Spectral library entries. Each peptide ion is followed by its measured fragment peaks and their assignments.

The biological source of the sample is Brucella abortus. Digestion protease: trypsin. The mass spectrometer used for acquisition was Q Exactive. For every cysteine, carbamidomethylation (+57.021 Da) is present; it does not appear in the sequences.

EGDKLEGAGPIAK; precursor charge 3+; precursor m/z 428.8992
```text
1) 120.081 , 3
2) 127.087 , 2
3) 129.100 , 10
4) 130.070 , 4
5) 147.113 , 4 = y1
6) 149.045 , 8
7) 155.082 , 3
8) 167.056 , 11
9) 175.119 , 3
10) 183.150 , 3
11) 203.103 , 9
12) 208.953 , 4
13) 211.517 , 2
14) 214.648 , 4 = y4²⁺
15) 218.151 , 7 = y2
16) 225.043 , 3
17) 226.119 , 3 = internal AGP
18) 244.156 , 3
19) 324.986 , 2
20) 331.235 , 3 = y3
21) 341.019 , 11
22) 342.998 , 3
23) 359.029 , 100
24) 394.172 , 2
25) 412.183 , 3 = b4-H2O
26) 485.308 , 9 = y5
27) 507.257 , 6
28) 525.268 , 10 = b5-H2O
29) 556.346 , 2 = y6
30) 570.310 , 2
31) 613.370 , 7 = y7
32) 693.321 , 1
33) 711.334 , 3 = b7-H2O
34) 720.399 , 2
35) 742.414 , 1 = y8
```
Probability: 99%

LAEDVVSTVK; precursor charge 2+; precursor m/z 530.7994
```text
1) 120.082 , 3
2) 127.071 , 7
3) 129.103 , 4 = y1-H2O
4) 141.103 , 12
5) 147.113 , 9 = y1
6) 157.134 , 39 = a2
7) 169.098 , 10
8) 173.064 , 13
9) 175.120 , 12
10) 185.129 , 30 = b2
11) 186.123 , 68
12) 201.087 , 4
13) 211.386 , 9
14) 214.119 , 19
15) 239.103 , 3
16) 244.166 , 3
17) 284.161 , 11
18) 302.099 , 11
19) 312.161 , 3
20) 314.172 , 5 = b3
21) 316.114 , 4 = internal AED
22) 344.145 , 3 = internal EDV
23) 345.158 , 3
24) 347.230 , 8 = y3
25) 351.204 , 3
26) 416.260 , 3
27) 425.202 , 3
28) 434.261 , 24 = y4
29) 477.782 , 3
30) 500.272 , 3
31) 517.310 , 16
32) 533.330 , 20 = y5
33) 628.349 , 24
34) 632.399 , 10 = y6
35) 643.413 , 13
36) 646.355 , 19
37) 717.391 , 41
38) 747.424 , 21 = y7
39) 848.431 , 100
40) 858.452 , 8 = y8-H2O
41) 859.470 , 3
42) 876.467 , 40 = y8
43) 881.513 , 29
44) 947.511 , 26 = y9
45) 957.489 , 12
```
Probability: 99%

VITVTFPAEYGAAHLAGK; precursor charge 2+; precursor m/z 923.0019
```text
1) 120.081 , 3 = imm F
2) 129.103 , 2 = y1-H2O
3) 173.129 , 9 = internal TV-CO
4) 183.113 , 2 = internal TV-H2O
5) 185.166 , 20 = a2
6) 201.124 , 8 = internal TV
7) 204.135 , 3 = y2
8) 213.161 , 19 = b2
9) 215.140 , 3 = internal IT
10) 221.130 , 2
11) 247.145 , 3
12) 275.173 , 5 = y3
13) 284.163 , 13 = internal TVT-H2O
14) 296.198 , 31 = b3-H2O
15) 302.174 , 5 = internal TVT
16) 314.208 , 20 = b3
17) 330.183 , 10 = internal VTF-H2O
18) 348.191 , 3 = internal VTF
19) 379.239 , 3
20) 388.258 , 3 = y4
21) 395.268 , 9 = b4-H2O
22) 397.249 , 8
23) 410.734 , 2
24) 431.233 , 10
25) 443.265 , 3
26) 478.305 , 8
27) 496.317 , 9 = b5-H2O
28) 512.288 , 3
29) 514.327 , 3 = b5
30) 525.315 , 17 = y5
31) 526.310 , 14
32) 530.307 , 7
33) 563.266 , 2
34) 564.279 , 3
35) 592.810 , 5 = y12²⁺
36) 596.357 , 4 = y6
37) 625.378 , 4
38) 724.410 , 9 = y8
39) 769.362 , 3
40) 797.368 , 12
41) 879.925 , 8
42) 887.479 , 13 = y9
43) 900.928 , 7
44) 910.444 , 16
45) 944.440 , 3
46) 981.482 , 14
47) 1016.523 , 4 = y10
48) 1087.560 , 4 = y11
49) 1166.613 , 3 = y12-H2O
50) 1184.609 , 100 = y12
51) 1331.676 , 25 = y13
52) 1333.696 , 3
53) 1432.725 , 24 = y14
54) 1531.813 , 4 = y15
55) 1632.839 , 5 = y16
```
Probability: 99%

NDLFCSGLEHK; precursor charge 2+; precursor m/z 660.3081
```text
1) 120.082 , 12 = imm F
2) 129.103 , 8 = y1-H2O
3) 147.113 , 8 = y1
4) 157.134 , 11
5) 184.073 , 7
6) 185.129 , 14
7) 201.124 , 26
8) 202.083 , 13 = a2
9) 229.123 , 8
10) 230.078 , 100 = b2
11) 284.173 , 23 = y2
12) 315.171 , 7 = a3
13) 343.162 , 57 = b3
14) 344.147 , 7
15) 462.237 , 10
16) 670.350 , 24 = y6
17) 813.361 , 7 = y7-NH3
18) 830.382 , 61 = y7
19) 890.451 , 12
20) 977.455 , 87 = y8
21) 978.447 , 32
22) 1090.520 , 10
```
Probability: 99%

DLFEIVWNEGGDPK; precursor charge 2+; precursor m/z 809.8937
```text
1) 120.081 , 84 = imm F
2) 201.124 , 63 = a2
3) 226.156 , 7 = y2-H2O
4) 229.119 , 80 = b2
5) 244.166 , 93 = y2
6) 249.124 , 8 = internal FE-CO
7) 277.118 , 100 = internal FE
8) 301.129 , 10 = internal WN
9) 331.165 , 11
10) 376.187 , 49 = b3
11) 390.204 , 26 = internal LFE
12) 473.194 , 61
13) 505.230 , 74 = b4
14) 618.310 , 25 = b5
15) 642.219 , 12
16) 659.240 , 55
17) 716.318 , 35 = y7
18) 758.308 , 29
19) 902.407 , 67 = y8
20) 1001.474 , 75 = y9
21) 1002.463 , 29
22) 1114.552 , 29 = y10
23) 1243.605 , 8 = y11
```
Probability: 99%